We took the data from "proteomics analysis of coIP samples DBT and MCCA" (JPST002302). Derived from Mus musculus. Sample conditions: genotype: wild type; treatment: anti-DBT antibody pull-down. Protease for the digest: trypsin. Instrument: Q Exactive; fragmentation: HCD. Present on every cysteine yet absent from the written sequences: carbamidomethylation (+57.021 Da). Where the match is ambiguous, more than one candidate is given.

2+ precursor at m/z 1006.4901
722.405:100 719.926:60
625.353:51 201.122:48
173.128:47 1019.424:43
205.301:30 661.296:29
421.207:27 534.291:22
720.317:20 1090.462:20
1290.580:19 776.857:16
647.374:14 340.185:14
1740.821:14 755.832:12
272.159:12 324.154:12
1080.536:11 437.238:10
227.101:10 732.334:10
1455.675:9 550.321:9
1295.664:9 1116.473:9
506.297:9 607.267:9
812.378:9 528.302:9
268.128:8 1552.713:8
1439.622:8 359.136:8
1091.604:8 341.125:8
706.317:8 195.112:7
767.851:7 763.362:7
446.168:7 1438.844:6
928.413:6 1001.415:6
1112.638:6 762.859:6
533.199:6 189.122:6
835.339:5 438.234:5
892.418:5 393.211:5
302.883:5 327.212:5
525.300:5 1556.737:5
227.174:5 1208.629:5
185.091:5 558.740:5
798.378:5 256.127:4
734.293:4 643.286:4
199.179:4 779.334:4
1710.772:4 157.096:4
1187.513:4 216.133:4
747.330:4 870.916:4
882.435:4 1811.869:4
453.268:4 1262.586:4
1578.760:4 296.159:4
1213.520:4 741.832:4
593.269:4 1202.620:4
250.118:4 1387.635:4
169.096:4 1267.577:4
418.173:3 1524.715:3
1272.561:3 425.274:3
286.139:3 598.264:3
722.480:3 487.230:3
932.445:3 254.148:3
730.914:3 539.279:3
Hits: {"TVAPSTCSKPTCPPPELLG": "99%"}
Mods: only the fixed ones; Formula: C86H142N22O29S2; Theoretical neutral mass: 2010.9754 Da; Error: -4.9 ppm; Backbone bonds with an ion: 12 of 18
Annotated peaks: 173.128 -> a2, 189.122 -> y2, 201.122 -> b2, 254.148 -> b3-18, 256.127 -> internal APS, 268.128 -> internal PST-18, 272.159 -> b3, 286.139 -> internal PST, 324.154 -> internal PPE, 340.185 -> internal PEL, 341.125 -> internal PTC-18, 359.136 -> internal PTC, 421.207 -> internal PPPE, 437.238 -> internal PPEL, 438.234 -> b5-18, 446.168 -> internal PSTC, 453.268 -> internal PELL, 487.230 -> internal KPTC, 528.302 -> y5, 533.199 -> internal PSTCS, 534.291 -> internal PPPEL, 539.279 -> b6-18, 550.321 -> internal PPELL, 625.353 -> y6, 647.374 -> internal PPPELL, 661.296 -> internal PSTCSK, 722.405 -> y7, 870.916 -> y16^2, 882.435 -> y8, 932.445 -> b9, 1080.536 -> y10, 1208.629 -> y11, 1262.586 -> a12, 1272.561 -> b12-18, 1290.580 -> b12, 1295.664 -> y12, 1387.635 -> b13, 1556.737 -> y14, 1710.772 -> b16, 1740.821 -> y16, 1811.869 -> y17